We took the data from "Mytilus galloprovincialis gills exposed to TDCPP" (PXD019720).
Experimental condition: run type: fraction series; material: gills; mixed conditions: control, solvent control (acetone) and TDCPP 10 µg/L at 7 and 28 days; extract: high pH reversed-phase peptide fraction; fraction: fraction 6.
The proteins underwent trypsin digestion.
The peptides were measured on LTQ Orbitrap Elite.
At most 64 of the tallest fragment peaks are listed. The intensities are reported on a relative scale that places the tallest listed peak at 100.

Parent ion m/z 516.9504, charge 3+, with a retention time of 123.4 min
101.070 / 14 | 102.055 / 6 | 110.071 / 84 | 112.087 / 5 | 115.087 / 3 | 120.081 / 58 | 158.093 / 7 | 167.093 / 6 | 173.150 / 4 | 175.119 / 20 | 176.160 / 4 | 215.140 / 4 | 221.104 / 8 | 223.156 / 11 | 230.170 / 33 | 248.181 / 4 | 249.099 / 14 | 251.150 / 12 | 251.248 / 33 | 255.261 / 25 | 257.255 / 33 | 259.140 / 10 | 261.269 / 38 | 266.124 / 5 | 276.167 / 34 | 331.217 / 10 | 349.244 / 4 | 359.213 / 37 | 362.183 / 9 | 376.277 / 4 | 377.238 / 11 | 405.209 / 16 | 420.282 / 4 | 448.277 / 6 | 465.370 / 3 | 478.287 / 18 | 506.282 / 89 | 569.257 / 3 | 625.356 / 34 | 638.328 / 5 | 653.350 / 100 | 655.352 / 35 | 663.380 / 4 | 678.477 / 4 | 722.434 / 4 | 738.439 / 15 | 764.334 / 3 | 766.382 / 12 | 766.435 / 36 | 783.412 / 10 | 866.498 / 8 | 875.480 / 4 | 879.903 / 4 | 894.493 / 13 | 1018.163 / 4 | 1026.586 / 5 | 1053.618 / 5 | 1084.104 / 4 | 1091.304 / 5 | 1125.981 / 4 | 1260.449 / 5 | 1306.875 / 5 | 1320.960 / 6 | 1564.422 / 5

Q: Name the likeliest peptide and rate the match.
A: [TMT6plex]-EFFLQHLETR
Match probability: 99%

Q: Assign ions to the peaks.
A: imm. Q 101.070, imm. E 102.055, imm. H 110.071, imm. R-17 112.087, imm. F 120.081, y1-17 158.093, y1 175.119, internal-HL-28 223.156, whole tag 230.170, internal-HL 251.150, y2-17 259.140, internal-QH 266.124, y2 276.167, a1 331.217, b1 359.213, y3 405.209, a2 478.287, b2 506.282, a3 625.356, y5-17 638.328, b3 653.350, y5 655.352, a4 738.439, y6-17 766.382, b4 766.435, y6 783.412, a5 866.498, b5 894.493

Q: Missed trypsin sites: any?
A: None.

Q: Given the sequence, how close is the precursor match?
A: Error in ppm: -0.4 (calculated m/z 516.9506).

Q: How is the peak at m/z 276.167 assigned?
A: The ion y2 gives the peak at m/z 276.167; it corresponds to the last 2 residues (TR), charge 1+.

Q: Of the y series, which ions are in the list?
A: y1, y2, y3, y5 and y6.